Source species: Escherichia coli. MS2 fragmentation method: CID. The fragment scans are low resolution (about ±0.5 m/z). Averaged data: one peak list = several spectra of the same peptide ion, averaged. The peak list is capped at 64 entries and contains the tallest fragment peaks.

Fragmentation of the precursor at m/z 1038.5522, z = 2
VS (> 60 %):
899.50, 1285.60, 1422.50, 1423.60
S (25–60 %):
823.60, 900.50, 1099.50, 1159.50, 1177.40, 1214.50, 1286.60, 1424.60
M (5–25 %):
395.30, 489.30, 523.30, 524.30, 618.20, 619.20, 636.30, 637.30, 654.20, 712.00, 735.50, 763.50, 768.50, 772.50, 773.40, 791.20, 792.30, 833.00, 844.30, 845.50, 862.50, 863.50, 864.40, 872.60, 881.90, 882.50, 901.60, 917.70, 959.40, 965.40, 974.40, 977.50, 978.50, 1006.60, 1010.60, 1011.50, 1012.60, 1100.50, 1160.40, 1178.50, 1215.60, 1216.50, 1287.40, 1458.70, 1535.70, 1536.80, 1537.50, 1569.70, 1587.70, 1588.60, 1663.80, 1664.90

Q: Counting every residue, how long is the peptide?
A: It has 20 residues.

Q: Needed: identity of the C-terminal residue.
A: Lysine (K).

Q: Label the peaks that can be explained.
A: 395.30 = b4-H2O, 489.30 = y5, 523.30 = b5-H2O, 618.20 = y6, 636.30 = b6-H2O, 654.20 = b6, 712.00 = y14^2+, 763.50 = a7, 768.50 = y15^2+, 773.40 = b7-H2O, 791.20 = b7, 792.30 = b7 M+1, 823.60 = y16-H2O^2+, 844.30 = b8-H2O, 862.50 = b8, 863.50 = b8 M+1, 881.90 = y17^2+, 899.50 = y9, 900.50 = y9 M+1, 917.70 = y18^2+, 959.40 = b9-H2O, 977.50 = b9, 978.50 = b9 M+1, 1010.60 = y10-H2O, 1011.50 = y10-H2O M+1, 1099.50 = y11, 1100.50 = y11 M+1, 1159.50 = b11-H2O, 1160.40 = b11-H2O M+1, 1177.40 = b11, 1178.50 = b11 M+1, 1214.50 = y12, 1215.60 = y12 M+1, 1285.60 = y13, 1286.60 = y13 M+1, 1422.50 = y14, 1423.60 = y14 M+1, 1458.70 = b14, 1535.70 = y15, 1536.80 = y15 M+1, 1569.70 = b15-H2O, 1587.70 = b15, 1588.60 = b15 M+1, 1663.80 = y16, 1664.90 = y16 M+1

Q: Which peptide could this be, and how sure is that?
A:
1. ELAVQIHADAEPLAEATGLK 99%

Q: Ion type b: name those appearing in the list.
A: b6, b7, b8, b9, b11, b14 and b15.